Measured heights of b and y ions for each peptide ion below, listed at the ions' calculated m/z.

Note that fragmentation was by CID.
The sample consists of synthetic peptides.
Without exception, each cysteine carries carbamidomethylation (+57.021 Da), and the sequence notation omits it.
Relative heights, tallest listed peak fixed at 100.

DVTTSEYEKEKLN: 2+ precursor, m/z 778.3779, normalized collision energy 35
#1 316.15,4 b3
#2 374.24,5 y3
#3 380.71,2 y6 2+
#4 417.20,1 b4
#5 503.28,6 y4
#6 504.23,3 b5
#7 570.28,7 y9 2+
#8 620.81,14 y10 2+
#9 631.38,17 y5
#10 633.27,4 b6
#11 655.81,20 b11 2+
#12 671.33,39 y11 2+
#13 712.35,100 b12 2+
#14 720.86,19 y12 2+
#15 760.42,90 y6
#16 796.34,3 b7
#17 923.48,18 y7
#18 925.38,7 b8
#19 1052.53,13 y8
#20 1053.47,8 b9
#21 1139.56,10 y9
#22 1182.52,22 b10
#23 1240.61,8 y10
#24 1310.61,16 b11
#25 1341.65,4 y11

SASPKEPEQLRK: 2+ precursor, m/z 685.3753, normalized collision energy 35
#1 246.11,1 b3
#2 416.30,3 y3
#3 450.25,2 y7 2+
#4 471.26,3 b5
#5 514.30,9 y8 2+
#6 544.36,10 y4
#7 562.82,100 y9 2+
#8 600.30,26 b6
#9 606.34,38 y10 2+
#10 612.32,28 b11 2+
#11 641.86,2 y11 2+
#12 673.40,2 y5
#13 770.45,84 y6
#14 826.39,13 b8
#15 899.49,31 y7
#16 1027.59,5 y8
#17 1067.54,1 b10
#18 1124.64,9 y9

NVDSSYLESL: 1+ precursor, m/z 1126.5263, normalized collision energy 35
#1 329.15,1 b3
#2 416.18,4 b4
#3 461.26,4 y4
#4 503.21,3 b5
#5 624.32,9 y5
#6 666.27,21 b6
#7 711.36,5 y6
#8 779.36,42 b7
#9 798.39,8 y7
#10 908.40,100 b8
#11 913.41,7 y8
#12 995.43,91 b9
#13 1012.48,3 y9

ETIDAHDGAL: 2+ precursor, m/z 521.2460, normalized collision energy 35
#1 203.14,3 y2
#2 231.10,2 b2
#3 292.15,1 y6 2+
#4 344.18,1 b3
#5 375.19,3 y4
#6 406.20,12 y8 2+
#7 420.18,2 b8 2+
#8 455.70,7 b9 2+
#9 456.72,2 y9 2+
#10 459.21,2 b4
#11 512.25,100 y5
#12 583.28,15 y6
#13 667.30,2 b6
#14 698.31,26 y7
#15 811.39,10 y8
#16 910.39,5 b9

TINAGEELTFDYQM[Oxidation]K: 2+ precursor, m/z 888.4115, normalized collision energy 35
#1 294.15,7 y2
#2 329.18,4 b3
#3 400.22,6 b4
#4 422.21,12 y3
#5 457.24,2 b5
#6 531.25,2 y8 2+
#7 585.27,33 y4
#8 586.28,12 b6
#9 595.77,1 y9 2+
#10 660.29,2 y10 2+
#11 688.81,4 y11 2+
#12 700.30,66 y5
#13 715.33,15 b7
#14 724.32,6 y12 2+
#15 781.35,82 y13 2+
#16 828.41,17 b8
#17 837.89,4 y14 2+
#18 847.37,78 y6
#19 929.46,12 b9
#20 948.41,100 y7
#21 1061.50,46 y8
#22 1076.53,11 b10
#23 1190.54,41 y9
#24 1191.55,34 b11
#25 1319.58,16 y10
#26 1354.62,11 b12
#27 1376.60,35 y11
#28 1447.64,19 y12
#29 1482.67,6 b13
#30 1561.68,8 y13
#31 1629.71,10 b14

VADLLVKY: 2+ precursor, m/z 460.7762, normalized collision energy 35
#1 171.11,21 b2
#2 182.08,69 y1
#3 261.67,2 y4 2+
#4 286.14,19 b3
#5 310.18,42 y2
#6 370.24,16 b7 2+
#7 399.22,16 b4
#8 409.24,41 y3
#9 512.31,45 b5
#10 522.33,40 y4
#11 611.38,100 b6
#12 635.41,15 y5
#13 739.47,87 b7
#14 750.44,79 y6
#15 821.48,14 y7

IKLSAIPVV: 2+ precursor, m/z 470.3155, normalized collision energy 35
#1 217.15,2 y2
#2 242.19,9 b2
#3 314.21,84 y3
#4 355.27,4 b3
#5 362.24,15 b7 2+
#6 411.78,36 b8 2+
#7 413.77,3 y8 2+
#8 427.29,9 y4
#9 442.30,12 b4
#10 498.33,2 y5
#11 513.34,8 b5
#12 585.36,2 y6
#13 626.42,100 b6
#14 698.44,16 y7
#15 723.48,3 b7
#16 822.54,28 b8
#17 826.54,1 y8